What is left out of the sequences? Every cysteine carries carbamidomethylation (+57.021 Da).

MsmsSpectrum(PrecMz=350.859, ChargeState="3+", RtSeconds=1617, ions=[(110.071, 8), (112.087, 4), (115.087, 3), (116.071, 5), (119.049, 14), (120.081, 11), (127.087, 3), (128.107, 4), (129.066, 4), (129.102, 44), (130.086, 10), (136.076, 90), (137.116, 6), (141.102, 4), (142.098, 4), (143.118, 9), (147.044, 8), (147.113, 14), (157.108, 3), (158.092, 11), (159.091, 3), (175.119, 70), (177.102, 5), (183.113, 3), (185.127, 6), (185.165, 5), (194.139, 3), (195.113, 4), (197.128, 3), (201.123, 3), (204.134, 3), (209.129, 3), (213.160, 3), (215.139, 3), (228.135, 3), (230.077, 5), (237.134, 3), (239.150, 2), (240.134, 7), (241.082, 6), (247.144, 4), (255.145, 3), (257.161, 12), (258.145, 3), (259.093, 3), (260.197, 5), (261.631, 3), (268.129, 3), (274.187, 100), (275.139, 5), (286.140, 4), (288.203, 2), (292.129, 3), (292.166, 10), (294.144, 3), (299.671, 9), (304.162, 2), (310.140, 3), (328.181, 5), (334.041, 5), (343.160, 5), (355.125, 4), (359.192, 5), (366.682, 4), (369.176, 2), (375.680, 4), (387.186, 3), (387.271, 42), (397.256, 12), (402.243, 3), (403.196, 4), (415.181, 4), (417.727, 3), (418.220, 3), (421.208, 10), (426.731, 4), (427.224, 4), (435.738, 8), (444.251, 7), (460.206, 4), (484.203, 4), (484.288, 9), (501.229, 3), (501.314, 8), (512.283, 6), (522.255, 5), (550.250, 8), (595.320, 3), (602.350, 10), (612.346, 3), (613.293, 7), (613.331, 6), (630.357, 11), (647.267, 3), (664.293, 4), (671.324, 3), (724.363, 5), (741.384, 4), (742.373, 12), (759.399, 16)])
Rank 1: YKEENLVR
Assignment confidence: 99%
Mods: none | Molecular formula: C46H75N13O15 | Theoretical neutral mass: 1049.5506 Da | Cleavages seen: 7 of 7 | Source protein: Mechanosensitive cation channel TMEM63A (TMEM63A, O94886) | Organism: Homo sapiens | Neutral mass: 1049.555 Da | Order not fixed by the main ion series: none
Identified fragments: 112.087 [Imm-R-NH3]; 136.076 [Imm-Y]; 157.108 [y(1)-H2O]; 158.092 [y(1)-NH3]; 175.119 [y(1)]; 185.165 [LV-CO internal]; 194.139 [y(3)(2+)]; 213.160 [LV internal]; 228.135 [NL internal]; 240.134 [KE-H2O internal]; 241.082 [EE-H2O internal]; 257.161 [y(2)-NH3]; 258.145 [KE internal]; 259.093 [EE internal]; 274.187 [y(2)]; 275.139 [b(2)-NH3]; 292.166 [b(2)]; 369.176 [KEE-H2O internal]; 387.186 [KEE internal]; 387.271 [y(3)]; 403.196 [b(3)-H2O]; 421.208 [b(3)]; 435.738 [y(7)-NH3(2+)]; 444.251 [y(7)(2+)]; 484.288 [y(4)-NH3]; 501.229 [KEEN internal]; 501.314 [y(4)]; 522.255 [a(4)]; 550.250 [b(4)]; 612.346 [y(5)-H2O]; 613.331 [y(5)-NH3]; 630.357 [y(5)]; 647.267 [b(5)-NH3]; 664.293 [b(5)]; 741.384 [y(6)-H2O]; 742.373 [y(6)-NH3]; 759.399 [y(6)]

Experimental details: The sample was taken from Homo sapiens. Digestion: trypsin. The spectra were recorded with HCD fragmentation.